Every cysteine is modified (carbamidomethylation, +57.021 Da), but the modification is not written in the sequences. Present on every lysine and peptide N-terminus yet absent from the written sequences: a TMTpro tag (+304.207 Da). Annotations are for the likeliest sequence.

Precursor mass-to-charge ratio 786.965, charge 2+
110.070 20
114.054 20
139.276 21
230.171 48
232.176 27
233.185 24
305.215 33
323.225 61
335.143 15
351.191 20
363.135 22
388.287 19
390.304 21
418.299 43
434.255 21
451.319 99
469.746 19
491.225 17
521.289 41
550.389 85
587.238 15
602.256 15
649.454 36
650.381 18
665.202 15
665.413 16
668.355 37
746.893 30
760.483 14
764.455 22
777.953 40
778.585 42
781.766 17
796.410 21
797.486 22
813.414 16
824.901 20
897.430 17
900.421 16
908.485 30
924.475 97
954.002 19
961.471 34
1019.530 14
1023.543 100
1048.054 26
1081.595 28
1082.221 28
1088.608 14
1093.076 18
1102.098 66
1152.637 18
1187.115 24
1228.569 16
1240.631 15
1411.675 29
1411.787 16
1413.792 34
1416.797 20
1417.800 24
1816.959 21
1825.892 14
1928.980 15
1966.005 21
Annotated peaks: y1 at 451.32; y2 at 550.39; y3 at 649.45; b1 at 434.26; b2 at 521.29; b3 at 668.36; b4 at 796.41; b5 at 924.48; b6 at 1023.54; y4-NH3 at 760.48; parent-H2O^2 at 777.95; internal SFQQ at 491.23; intact tag at 305.22
Possible identities:
1. ESFQQVVK (confidence 0.99)
Mods: only the fixed ones | Calculated mass: 1571.9168 Da | Explained intensity: 35% | Bonds covered: 7 of 7 | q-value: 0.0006 | Species: Homo sapiens | Precursor neutral mass: 1571.915 Da | Order not shown by the fragments: none

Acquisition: The origin of the sample is Homo sapiens. The sample: run type: fraction series; material: spinal cord tissue; extract: high-pH reversed-phase peptide fraction; fraction: 87. Cleaved with trypsin. Setup: Orbitrap Astral, HCD.